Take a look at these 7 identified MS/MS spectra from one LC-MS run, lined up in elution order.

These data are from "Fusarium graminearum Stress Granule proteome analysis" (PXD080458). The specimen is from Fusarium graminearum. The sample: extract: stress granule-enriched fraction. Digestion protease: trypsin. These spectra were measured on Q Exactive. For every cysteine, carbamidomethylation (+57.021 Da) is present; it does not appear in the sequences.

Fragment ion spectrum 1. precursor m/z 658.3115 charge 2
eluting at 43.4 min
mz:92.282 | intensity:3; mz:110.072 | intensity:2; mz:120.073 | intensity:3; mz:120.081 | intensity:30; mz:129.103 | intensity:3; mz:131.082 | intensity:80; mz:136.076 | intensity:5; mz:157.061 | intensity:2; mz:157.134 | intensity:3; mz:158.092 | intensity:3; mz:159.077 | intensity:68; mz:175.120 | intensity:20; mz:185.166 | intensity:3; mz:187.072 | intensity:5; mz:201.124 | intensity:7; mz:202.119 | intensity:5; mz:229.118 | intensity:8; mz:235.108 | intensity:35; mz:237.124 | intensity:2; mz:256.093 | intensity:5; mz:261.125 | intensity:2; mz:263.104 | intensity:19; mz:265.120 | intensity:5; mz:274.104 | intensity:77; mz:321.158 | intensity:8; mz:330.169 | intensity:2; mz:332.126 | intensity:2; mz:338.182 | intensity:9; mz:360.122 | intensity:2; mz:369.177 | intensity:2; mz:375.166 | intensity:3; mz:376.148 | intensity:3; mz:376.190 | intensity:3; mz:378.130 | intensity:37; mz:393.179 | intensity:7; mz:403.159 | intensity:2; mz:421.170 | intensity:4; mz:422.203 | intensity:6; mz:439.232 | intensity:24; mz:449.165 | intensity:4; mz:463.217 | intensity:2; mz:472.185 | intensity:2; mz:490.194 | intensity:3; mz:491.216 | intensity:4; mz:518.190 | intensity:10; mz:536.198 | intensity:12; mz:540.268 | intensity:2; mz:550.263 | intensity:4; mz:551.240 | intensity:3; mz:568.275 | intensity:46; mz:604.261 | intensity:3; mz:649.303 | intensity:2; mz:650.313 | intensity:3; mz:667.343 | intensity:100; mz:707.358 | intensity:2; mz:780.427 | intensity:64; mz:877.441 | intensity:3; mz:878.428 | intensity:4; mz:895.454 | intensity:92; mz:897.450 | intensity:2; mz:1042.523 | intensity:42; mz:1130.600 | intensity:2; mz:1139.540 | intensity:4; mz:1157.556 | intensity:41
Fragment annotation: imm. F at 120.081, a(2) at 131.082, imm. Y at 136.076, y(1)-NH3 at 158.092, b(2) at 159.077, y(1) at 175.120, int AD at 187.072, int DI-CO at 201.124, int DI at 229.118, int DF-CO at 235.108, int TY-CO at 237.124, b(3)-H2O at 256.093, int DF at 263.104, int TY at 265.120, b(3) at 274.104, y(2)-NH3 at 321.158, int VET at 330.169, y(2) at 338.182, int FDI at 376.190, int DFD at 378.130, a(4) at 393.179, b(4)-H2O at 403.159, b(4) at 421.170, y(3)-NH3 at 422.203, y(3) at 439.232, int ADFD at 449.165, int DFDI at 491.216, b(5)-H2O at 518.190, b(5) at 536.198, y(4)-H2O at 550.263, y(4) at 568.275, p-H2O²⁺ at 649.303, y(5)-NH3 at 650.313, y(5) at 667.343, y(6) at 780.427, y(7)-H2O at 877.441, y(7)-NH3 at 878.428, y(7) at 895.454, y(8) at 1042.523, y(9)-H2O at 1139.540, y(9) at 1157.556
Proposed peptide: SADFDIVETYR (prob. 99%)
Calculated mass: 1314.6092 Da; Error: -0.6 ppm; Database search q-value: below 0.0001; Order not fixed by the main ion series: S1-A2

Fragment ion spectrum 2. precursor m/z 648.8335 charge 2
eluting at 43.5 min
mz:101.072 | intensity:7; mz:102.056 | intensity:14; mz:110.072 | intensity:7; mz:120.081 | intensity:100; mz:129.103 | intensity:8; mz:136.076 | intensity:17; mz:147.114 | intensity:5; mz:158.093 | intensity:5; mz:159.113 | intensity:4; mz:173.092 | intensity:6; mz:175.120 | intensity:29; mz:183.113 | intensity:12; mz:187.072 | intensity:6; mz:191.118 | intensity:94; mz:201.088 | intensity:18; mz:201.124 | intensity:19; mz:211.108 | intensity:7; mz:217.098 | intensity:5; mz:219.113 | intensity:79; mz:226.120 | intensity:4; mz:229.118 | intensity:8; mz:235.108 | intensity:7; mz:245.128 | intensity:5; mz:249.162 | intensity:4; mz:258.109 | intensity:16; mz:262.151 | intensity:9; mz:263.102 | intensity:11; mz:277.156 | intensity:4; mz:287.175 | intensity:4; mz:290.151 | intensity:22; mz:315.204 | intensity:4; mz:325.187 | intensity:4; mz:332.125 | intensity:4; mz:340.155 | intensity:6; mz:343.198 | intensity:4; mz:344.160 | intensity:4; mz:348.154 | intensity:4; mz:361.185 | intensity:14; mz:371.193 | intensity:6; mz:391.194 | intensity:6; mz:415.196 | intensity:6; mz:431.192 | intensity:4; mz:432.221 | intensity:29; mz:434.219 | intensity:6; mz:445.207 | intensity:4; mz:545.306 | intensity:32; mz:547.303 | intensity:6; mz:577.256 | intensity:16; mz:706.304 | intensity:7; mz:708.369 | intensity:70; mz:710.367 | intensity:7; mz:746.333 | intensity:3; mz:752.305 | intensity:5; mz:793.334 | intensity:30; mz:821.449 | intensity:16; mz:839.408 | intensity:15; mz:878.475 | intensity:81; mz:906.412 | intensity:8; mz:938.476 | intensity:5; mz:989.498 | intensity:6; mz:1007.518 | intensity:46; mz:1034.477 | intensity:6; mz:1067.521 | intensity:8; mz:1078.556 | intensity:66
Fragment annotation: imm. E at 102.056, imm. F at 120.081, imm. Y at 136.076, y(1)-NH3 at 158.093, int AE-CO at 173.092, y(1) at 175.120, int EG at 187.072, a(2) at 191.118, int AE at 201.088, b(2) at 219.113, int LY-CO at 249.162, int AEG at 258.109, int LY at 277.156, b(3) at 290.151, y(3)-NH3 at 344.160, int FAE at 348.154, y(3) at 361.185, int AEGL at 371.193, y(4)-NH3 at 415.196, y(4) at 432.221, y(5) at 545.306, y(6) at 708.369, y(7) at 821.449, y(8) at 878.475, y(9) at 1007.518, y(10) at 1078.556
Proposed peptide: AFAEGLYIAGER (prob. 99%)
Calculated mass: 1295.6510 Da; Error: +1.1 ppm; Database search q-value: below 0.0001; Order not fixed by the main ion series: A1-F2, G10-E11
Another precursor seems to contribute: FDSVSDLM[+15.9949]QLSEGEESR (3+), giving y(2) at 262.151, b(2) at 263.102, y(3) at 391.194, y(5) at 577.256, y(6) at 706.304, y(7) at 793.334, y(9) at 1034.477

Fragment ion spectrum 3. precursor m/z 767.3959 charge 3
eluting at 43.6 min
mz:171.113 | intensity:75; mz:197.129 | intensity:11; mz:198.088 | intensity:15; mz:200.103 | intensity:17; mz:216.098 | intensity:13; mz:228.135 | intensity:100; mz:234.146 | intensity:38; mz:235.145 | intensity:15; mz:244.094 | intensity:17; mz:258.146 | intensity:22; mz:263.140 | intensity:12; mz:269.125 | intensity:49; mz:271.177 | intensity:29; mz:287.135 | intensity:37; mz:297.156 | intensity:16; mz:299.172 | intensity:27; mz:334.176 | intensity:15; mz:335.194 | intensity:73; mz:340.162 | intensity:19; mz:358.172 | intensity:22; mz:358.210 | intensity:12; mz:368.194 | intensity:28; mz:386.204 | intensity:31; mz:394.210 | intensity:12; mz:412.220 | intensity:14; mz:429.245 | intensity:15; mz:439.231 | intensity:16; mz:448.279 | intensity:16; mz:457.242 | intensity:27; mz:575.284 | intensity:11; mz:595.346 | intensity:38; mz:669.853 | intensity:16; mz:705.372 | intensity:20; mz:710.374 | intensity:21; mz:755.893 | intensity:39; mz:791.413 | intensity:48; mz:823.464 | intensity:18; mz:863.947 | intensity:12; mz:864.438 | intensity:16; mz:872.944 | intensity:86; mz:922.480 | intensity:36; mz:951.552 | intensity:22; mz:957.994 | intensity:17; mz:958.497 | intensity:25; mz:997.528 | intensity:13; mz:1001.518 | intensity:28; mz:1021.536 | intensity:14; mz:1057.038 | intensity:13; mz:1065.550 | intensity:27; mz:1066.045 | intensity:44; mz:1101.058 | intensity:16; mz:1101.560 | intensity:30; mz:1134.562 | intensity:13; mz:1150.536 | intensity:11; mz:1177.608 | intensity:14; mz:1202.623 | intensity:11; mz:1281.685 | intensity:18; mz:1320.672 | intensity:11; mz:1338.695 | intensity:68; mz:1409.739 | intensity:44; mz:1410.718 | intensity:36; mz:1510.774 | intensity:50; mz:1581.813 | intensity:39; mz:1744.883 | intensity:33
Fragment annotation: b(2) at 171.113, int SQ-H2O at 198.088, int AGA at 200.103, int SQ at 216.098, b(3) at 228.135, y(2) at 234.146, int VY-CO at 235.145, int QD at 244.094, int SAV at 258.146, int VY at 263.140, a(4) at 271.177, int AGAS at 287.135, b(4) at 299.172, int AVY at 334.176, y(3) at 335.194, a(5) at 358.210, b(5)-H2O at 368.194, b(5) at 386.204, a(6) at 429.245, b(6)-H2O at 439.231, y(4) at 448.279, b(6) at 457.242, y(5) at 595.346, y(12)²⁺ at 669.853, y(13)²⁺ at 705.372, y(6) at 710.374, y(14)²⁺ at 755.893, y(15)²⁺ at 791.413, y(7) at 823.464, y(16)-H2O²⁺ at 863.947, y(16)-NH3²⁺ at 864.438, y(16)²⁺ at 872.944, y(17)²⁺ at 922.480, y(8) at 951.552, y(18)²⁺ at 957.994, y(18)²⁺ 13C at 958.497, y(19)²⁺ at 1001.518, y(21)-NH3²⁺ at 1057.038, y(21)²⁺ at 1065.550, y(21)²⁺ 13C at 1066.045, y(22)²⁺ at 1101.058, y(22)²⁺ 13C at 1101.560, y(10)-NH3 at 1177.608, y(11) at 1281.685, y(12)-H2O at 1320.672, y(12) at 1338.695, y(13) at 1409.739, y(14) at 1510.774, y(15) at 1581.813, y(16) at 1744.883
Proposed peptide: VAGASAVYATAGSQDKLDFITSK (prob. 99%)
Calculated mass: 2299.1696 Da; Error: -1.6 ppm; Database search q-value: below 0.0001; Order not fixed by the main ion series: S13-D15, S22-K23

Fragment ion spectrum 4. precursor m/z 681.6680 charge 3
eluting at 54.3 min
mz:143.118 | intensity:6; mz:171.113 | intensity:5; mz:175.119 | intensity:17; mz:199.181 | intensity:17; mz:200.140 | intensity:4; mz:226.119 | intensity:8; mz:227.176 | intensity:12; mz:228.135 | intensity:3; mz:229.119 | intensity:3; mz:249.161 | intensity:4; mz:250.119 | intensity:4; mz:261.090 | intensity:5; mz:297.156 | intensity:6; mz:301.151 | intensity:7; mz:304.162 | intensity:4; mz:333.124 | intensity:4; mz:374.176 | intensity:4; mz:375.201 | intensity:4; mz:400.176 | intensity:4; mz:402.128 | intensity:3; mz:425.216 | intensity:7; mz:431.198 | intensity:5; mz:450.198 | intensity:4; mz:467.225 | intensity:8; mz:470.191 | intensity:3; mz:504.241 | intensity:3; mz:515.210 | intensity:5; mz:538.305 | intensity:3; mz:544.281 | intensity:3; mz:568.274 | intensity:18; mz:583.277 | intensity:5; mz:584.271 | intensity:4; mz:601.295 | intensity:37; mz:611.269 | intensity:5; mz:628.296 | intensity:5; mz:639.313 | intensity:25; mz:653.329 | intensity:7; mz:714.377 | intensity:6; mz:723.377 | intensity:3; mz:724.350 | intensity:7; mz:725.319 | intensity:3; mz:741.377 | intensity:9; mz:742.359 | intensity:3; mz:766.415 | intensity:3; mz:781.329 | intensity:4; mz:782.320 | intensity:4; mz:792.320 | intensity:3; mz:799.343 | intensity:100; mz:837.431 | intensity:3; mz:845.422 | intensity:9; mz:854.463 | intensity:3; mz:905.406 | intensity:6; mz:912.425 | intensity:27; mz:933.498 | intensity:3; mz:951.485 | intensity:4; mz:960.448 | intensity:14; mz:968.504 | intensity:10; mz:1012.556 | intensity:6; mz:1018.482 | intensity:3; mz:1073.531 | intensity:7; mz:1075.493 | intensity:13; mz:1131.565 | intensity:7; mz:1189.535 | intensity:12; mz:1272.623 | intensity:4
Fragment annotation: int GL-CO at 143.118, int GL at 171.113, y(1) at 175.119, a(2) at 199.181, int LN-CO at 200.140, b(2) at 227.176, int LN at 228.135, int LD at 229.119, y(2) at 304.162, int CAT at 333.124, y(6)²⁺ at 400.176, int DDNG at 402.128, y(3)-NH3 at 450.198, y(3) at 467.225, y(4) at 568.274, y(5) at 639.313, b(7)-H2O at 723.377, b(7)-NH3 at 724.350, b(7) at 741.377, y(6)-H2O at 781.329, y(6)-NH3 at 782.320, y(6) at 799.343, b(8)-NH3 at 837.431, b(8) at 854.463, y(7) at 912.425, b(9)-NH3 at 951.485, b(9) at 968.504, y(8) at 1075.493, b(10) at 1131.565, y(9) at 1189.535
Proposed peptide: ILLDDNGLNYICATYER (prob. 99%)
Calculated mass: 2041.9779 Da; Error: +2.1 ppm; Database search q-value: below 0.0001; Order not fixed by the main ion series: L3-G7

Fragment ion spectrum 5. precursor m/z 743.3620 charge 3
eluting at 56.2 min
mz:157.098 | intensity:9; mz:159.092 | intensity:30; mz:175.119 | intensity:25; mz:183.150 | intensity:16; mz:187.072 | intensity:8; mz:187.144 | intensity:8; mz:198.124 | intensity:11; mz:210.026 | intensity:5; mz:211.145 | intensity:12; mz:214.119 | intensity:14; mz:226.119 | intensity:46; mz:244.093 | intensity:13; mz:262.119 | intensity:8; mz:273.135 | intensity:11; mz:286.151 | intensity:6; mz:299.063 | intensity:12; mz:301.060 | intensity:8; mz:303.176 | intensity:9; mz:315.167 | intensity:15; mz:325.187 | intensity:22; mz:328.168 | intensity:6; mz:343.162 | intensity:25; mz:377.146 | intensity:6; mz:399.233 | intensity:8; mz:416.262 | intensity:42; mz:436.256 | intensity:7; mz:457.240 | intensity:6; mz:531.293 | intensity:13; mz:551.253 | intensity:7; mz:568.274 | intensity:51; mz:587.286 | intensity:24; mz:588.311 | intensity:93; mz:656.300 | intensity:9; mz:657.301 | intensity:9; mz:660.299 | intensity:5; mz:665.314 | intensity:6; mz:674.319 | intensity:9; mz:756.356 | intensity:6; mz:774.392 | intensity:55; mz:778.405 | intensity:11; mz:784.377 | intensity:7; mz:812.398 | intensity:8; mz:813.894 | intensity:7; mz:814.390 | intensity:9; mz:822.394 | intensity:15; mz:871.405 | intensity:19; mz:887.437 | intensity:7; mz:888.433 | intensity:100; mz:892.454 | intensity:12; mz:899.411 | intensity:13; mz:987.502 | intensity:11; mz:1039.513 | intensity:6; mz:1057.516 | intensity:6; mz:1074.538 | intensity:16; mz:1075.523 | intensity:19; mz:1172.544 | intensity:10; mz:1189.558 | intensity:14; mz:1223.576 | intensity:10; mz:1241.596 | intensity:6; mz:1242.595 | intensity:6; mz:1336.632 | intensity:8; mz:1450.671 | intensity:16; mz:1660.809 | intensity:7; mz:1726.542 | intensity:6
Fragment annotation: b(2) at 157.098, imm. W at 159.092, y(1) at 175.119, int PL-CO at 183.150, int GE at 187.072, int PQ-CO at 198.124, int PL at 211.145, b(3) at 214.119, int PQ at 226.119, int GGE at 244.093, int NF at 262.119, y(2)-NH3 at 286.151, y(2) at 303.176, a(4) at 315.167, int PLN at 325.187, b(4) at 343.162, int NFD at 377.146, y(3)-NH3 at 399.233, y(3) at 416.262, int PQPL at 436.256, y(4) at 531.293, b(6)-NH3 at 551.253, b(6) at 568.274, int PLNFD at 587.286, y(5) at 588.311, y(11)-NH3²⁺ at 660.299, int PLNFDS at 674.319, y(6) at 774.392, b(8) at 778.405, y(14)-NH3²⁺ at 822.394, y(7)-NH3 at 871.405, y(7) at 888.433, b(9) at 892.454, y(8) at 987.502, b(10) at 1039.513, y(9)-NH3 at 1057.516, y(9) at 1074.538, y(10)-NH3 at 1172.544, y(10) at 1189.558, b(12)-H2O at 1223.576, y(11) at 1336.632, y(12) at 1450.671, y(14) at 1660.809
Proposed peptide: VGGEPQPLNFDSVNWGDLQR (prob. 99%)
Calculated mass: 2227.0658 Da; Error: -0.7 ppm; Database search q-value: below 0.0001; Order not fixed by the main ion series: V1-G2, P5-Q6, P7-L8

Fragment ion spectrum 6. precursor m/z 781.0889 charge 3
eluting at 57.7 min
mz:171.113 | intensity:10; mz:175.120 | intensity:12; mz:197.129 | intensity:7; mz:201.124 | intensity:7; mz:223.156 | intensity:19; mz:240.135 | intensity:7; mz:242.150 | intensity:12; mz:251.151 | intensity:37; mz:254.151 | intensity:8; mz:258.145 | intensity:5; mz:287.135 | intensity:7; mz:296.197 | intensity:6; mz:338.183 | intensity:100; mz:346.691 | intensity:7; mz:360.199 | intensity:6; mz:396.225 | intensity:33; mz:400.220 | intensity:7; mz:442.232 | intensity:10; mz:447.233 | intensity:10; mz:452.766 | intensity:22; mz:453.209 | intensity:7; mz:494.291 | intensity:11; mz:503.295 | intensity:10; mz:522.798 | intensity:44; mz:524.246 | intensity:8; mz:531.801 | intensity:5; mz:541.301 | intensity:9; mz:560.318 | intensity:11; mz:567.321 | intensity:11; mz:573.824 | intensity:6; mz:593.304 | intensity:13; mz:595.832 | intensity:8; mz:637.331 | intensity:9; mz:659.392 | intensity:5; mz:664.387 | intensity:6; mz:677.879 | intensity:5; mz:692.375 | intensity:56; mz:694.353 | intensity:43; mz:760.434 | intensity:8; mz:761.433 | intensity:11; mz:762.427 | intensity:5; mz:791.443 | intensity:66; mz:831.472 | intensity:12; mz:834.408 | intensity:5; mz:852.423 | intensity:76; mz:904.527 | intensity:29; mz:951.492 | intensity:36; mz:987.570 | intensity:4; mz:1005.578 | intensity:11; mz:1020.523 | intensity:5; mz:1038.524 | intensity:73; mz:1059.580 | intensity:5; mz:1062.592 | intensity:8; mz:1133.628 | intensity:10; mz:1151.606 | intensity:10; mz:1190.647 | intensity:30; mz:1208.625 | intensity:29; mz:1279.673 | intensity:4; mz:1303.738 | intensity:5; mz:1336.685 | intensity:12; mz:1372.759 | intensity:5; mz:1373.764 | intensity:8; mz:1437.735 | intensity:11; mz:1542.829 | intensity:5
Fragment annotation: y(1) at 175.120, int LS at 201.124, a(2) at 223.156, int SAV-H2O at 240.135, b(2) at 251.151, int SAV at 258.145, int TGAG at 287.135, y(2) at 338.183, b(7)²⁺ at 346.691, b(8)²⁺ at 396.225, int PSSAV at 442.232, b(9)²⁺ at 452.766, y(3) at 453.209, b(10)-H2O²⁺ at 494.291, b(10)²⁺ at 503.295, b(11)-H2O²⁺ at 522.798, y(4) at 524.246, b(11)²⁺ at 531.801, int PSSAVV at 541.301, b(12)²⁺ at 567.321, b(6) at 593.304, b(13)²⁺ at 595.832, y(5) at 637.331, b(7) at 692.375, y(6) at 694.353, b(8) at 791.443, y(8)-H2O at 834.408, y(8) at 852.423, b(9) at 904.527, y(9) at 951.492, b(10)-H2O at 987.570, b(10) at 1005.578, y(10) at 1038.524, b(11) at 1062.592, b(12) at 1133.628, y(11) at 1151.606, b(13) at 1190.647, y(12) at 1208.625, y(13) at 1279.673, b(14) at 1303.738, y(14) at 1336.685, b(15)-H2O at 1372.759, b(15)-H2O 13C at 1373.764, y(15) at 1437.735
Proposed peptide: HLPSSAVVLTGAGLSVASGLADYR (prob. 99%)
Calculated mass: 2340.2438 Da; Error: +0.5 ppm; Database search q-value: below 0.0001; Order not fixed by the main ion series: H1-L2, P3-A6, A17-S18
Another precursor seems to contribute: GIALNAQKPNSIADIATVLSGAGR (3+), giving b(2) at 171.113, b(3) at 242.150, y(4) at 360.199, y(5) at 447.233, y(6) at 560.318, y(8) at 760.434, y(9) at 831.472, y(11) at 1059.580

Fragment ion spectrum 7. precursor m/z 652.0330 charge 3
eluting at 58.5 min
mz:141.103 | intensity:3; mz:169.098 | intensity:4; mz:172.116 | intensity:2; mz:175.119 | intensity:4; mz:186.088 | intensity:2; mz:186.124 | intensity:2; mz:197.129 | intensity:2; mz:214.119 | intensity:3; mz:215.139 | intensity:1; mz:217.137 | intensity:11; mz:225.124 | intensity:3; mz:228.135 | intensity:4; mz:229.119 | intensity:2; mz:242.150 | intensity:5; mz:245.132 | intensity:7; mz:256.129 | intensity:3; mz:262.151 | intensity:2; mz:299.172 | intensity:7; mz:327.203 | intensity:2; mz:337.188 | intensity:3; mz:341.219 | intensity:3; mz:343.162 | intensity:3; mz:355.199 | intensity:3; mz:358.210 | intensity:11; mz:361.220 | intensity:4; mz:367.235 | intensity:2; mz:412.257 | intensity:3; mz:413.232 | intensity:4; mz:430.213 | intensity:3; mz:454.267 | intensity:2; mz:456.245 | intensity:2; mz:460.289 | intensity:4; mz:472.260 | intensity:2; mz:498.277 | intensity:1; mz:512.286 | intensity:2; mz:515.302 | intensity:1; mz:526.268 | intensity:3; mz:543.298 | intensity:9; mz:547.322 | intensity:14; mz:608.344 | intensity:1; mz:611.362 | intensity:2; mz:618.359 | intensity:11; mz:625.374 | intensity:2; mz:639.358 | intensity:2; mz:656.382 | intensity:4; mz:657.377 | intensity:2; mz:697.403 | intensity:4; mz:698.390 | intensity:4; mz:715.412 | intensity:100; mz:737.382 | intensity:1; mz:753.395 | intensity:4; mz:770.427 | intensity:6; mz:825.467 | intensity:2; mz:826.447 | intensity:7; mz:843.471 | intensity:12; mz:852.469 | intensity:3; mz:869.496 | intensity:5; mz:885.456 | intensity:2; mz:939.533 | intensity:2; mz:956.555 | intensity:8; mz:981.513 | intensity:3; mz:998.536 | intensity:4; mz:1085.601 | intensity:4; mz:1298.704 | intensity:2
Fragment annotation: int PA-CO at 141.103, int PA at 169.098, y(1) at 175.119, int NA at 186.088, int NV-CO at 186.124, int NV at 214.119, a(2) at 217.137, int LN at 228.135, int VE at 229.119, int LQ at 242.150, b(2) at 245.132, int PAS at 256.129, y(2) at 262.151, int LNA at 299.172, int INV at 327.203, int LLN at 341.219, int NVE at 343.162, int PASV at 355.199, y(3) at 361.220, int LLNA at 412.257, y(8)-H2O²⁺ at 413.232, int PASVV at 454.267, int INVE at 456.245, y(4) at 460.289, b(4) at 472.260, a(5) at 515.302, b(5)-NH3 at 526.268, b(5) at 543.298, y(5) at 547.322, y(6) at 618.359, b(6)-NH3 at 639.358, b(6) at 656.382, y(7)-H2O at 697.403, y(7)-NH3 at 698.390, y(7) at 715.412, b(7)-NH3 at 753.395, b(7) at 770.427, y(8)-H2O at 825.467, y(8)-NH3 at 826.447, y(8) at 843.471, b(8)-NH3 at 852.469, b(8) at 869.496, y(9)-NH3 at 939.533, y(9) at 956.555, b(9)-NH3 at 981.513, b(9) at 998.536, y(10) at 1085.601, y(12) at 1298.704
Proposed peptide: MLLNAINVELQPASVVSR (prob. 99%)
Calculated mass: 1953.0717 Da; Error: +2.8 ppm; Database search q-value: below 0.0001; Order not fixed by the main ion series: M1-L2, L3-N4